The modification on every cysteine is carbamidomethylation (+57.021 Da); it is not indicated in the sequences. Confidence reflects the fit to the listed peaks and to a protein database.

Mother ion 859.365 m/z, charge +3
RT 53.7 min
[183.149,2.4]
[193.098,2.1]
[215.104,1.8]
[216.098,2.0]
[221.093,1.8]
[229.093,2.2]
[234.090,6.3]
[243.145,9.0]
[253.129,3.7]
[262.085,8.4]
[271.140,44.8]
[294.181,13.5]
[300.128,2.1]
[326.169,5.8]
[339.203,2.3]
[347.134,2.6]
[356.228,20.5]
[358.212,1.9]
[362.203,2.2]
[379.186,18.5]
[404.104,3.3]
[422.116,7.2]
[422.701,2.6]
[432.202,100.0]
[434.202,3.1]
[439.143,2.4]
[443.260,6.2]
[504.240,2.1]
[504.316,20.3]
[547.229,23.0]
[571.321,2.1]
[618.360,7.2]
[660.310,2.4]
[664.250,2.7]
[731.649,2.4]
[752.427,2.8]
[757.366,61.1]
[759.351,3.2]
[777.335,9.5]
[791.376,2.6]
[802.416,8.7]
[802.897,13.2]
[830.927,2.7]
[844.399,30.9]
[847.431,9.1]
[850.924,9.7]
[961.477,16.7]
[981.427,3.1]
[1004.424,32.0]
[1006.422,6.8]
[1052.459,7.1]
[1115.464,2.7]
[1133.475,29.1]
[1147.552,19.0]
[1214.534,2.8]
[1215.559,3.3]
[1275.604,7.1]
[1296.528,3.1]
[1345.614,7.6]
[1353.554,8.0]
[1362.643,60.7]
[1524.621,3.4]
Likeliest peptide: CTCK[GG]LGFAGNGYECSPIDPCR (0.99)
Cleavages seen: 15 of 20; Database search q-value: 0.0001; Protein match: Stabilin-1 (Stab1, Q8R4Y4); Residues: 933-953; Organism: Mus musculus; Measured neutral mass: 2575.073 Da
Fragment assignments: [(432.202, "y3"), (757.366, "y6"), (1004.424, "y8"), (844.399, "y7"), (1133.475, "y9"), (547.229, "y4"), (356.228, "internal K[GG]L"), (379.186, "y6++"), (777.335, "b5"), (262.085, "b2"), (1353.554, "y11"), (422.116, "b3"), (1052.459, "b8"), (1006.422, "b17-H2O++"), (234.090, "a2"), (326.169, "internal PID"), (1524.621, "y13"), (404.104, "b3-H2O"), (1296.528, "y10"), (981.427, "b7"), (1115.464, "y9-H2O"), (664.250, "b4"), (422.701, "y7++"), (660.310, "y5"), (229.093, "internal GNG"), (193.098, "internal GY-CO"), (300.128, "internal AGNG"), (221.093, "internal GY")]

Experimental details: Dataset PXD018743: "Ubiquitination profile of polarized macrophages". Species sampled: Mus musculus. Urea lysis, DTT reduction, iodoacetamide alkylation, trypsin digestion, C18 desalting, K-ε-GG antibody enrichment (PTMScan); nanoLC on 30 cm C18 column, Q Exactive Plus data-dependent top 10, positive mode. Protease for the digest: trypsin. Fragmentation was carried out by HCD.